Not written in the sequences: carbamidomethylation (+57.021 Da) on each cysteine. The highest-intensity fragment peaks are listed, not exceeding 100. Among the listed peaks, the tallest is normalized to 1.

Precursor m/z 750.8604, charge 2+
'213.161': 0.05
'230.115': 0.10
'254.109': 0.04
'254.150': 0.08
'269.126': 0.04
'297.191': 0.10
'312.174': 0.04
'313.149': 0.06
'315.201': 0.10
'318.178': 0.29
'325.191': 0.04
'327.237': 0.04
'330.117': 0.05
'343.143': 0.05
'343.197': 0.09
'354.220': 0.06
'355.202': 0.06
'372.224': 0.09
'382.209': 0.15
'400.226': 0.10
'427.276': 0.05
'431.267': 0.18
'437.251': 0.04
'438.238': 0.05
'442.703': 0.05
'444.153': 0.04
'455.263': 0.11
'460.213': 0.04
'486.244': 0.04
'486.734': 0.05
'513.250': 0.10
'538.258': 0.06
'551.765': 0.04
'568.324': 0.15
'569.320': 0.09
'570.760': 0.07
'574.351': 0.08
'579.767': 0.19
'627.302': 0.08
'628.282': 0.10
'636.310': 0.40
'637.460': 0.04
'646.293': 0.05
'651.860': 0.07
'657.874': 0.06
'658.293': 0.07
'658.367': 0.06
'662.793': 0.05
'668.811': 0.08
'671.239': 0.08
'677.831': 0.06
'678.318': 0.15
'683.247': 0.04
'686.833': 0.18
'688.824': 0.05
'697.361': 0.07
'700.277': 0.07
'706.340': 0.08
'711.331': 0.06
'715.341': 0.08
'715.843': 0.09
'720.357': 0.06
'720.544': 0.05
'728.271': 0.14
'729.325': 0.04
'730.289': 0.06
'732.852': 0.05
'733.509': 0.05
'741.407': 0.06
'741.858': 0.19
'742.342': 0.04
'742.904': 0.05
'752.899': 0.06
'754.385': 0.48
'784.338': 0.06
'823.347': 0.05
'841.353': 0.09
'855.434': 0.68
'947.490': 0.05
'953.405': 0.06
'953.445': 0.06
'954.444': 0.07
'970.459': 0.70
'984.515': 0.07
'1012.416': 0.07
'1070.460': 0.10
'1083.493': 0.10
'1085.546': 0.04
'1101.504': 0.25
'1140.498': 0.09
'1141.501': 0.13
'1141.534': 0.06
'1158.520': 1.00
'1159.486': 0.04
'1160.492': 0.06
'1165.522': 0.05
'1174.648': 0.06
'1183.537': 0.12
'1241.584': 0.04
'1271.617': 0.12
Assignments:
b3 230.12
a4 315.20
y3 318.18
b4-H2O 325.19
b4 343.20
a5 372.22
b5-H2O 382.21
b5 400.23
y4 431.27
b6-H2O 513.25
y5 568.32
y11-H2O²⁺ 570.76
y11²⁺ 579.77
y12-H2O²⁺ 627.30
b7-H2O 628.28
y12²⁺ 636.31
b7 646.29
b14-H2O²⁺ 668.81
y13-H2O²⁺ 677.83
y13-NH3²⁺ 678.32
y13²⁺ 686.83
y6 697.36
y14-H2O²⁺ 706.34
y14²⁺ 715.34
y14²⁺ 13C 715.84
b8-H2O 729.33
parent-H2O²⁺ 741.86
parent-NH3²⁺ 742.34
y7 754.39
y8 855.43
y9-NH3 953.45
y9-NH3 13C 954.44
y9 970.46
b11 1070.46
y10-H2O 1083.49
y10 1101.50
y11-H2O 1140.50
y11-NH3 1141.50
y11 1158.52
b12-H2O 1165.52
b12 1183.54
y12 1271.62
Peptide candidates:
#1 AGTLGMDTGEHLGNK (almost certain)
Monoisotopic mass: 1499.7038 Da | Matched intensity: 68% | Bond coverage: 12 of 14 | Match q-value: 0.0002 | Order taken from the database: G13-K15

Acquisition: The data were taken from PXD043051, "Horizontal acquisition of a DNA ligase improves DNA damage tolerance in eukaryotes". This sample is of Adineta vaga origin. Conditions of this sample: material: whole animal soluble protein extract. Cleavage enzyme: trypsin. These spectra were measured on timsTOF Pro.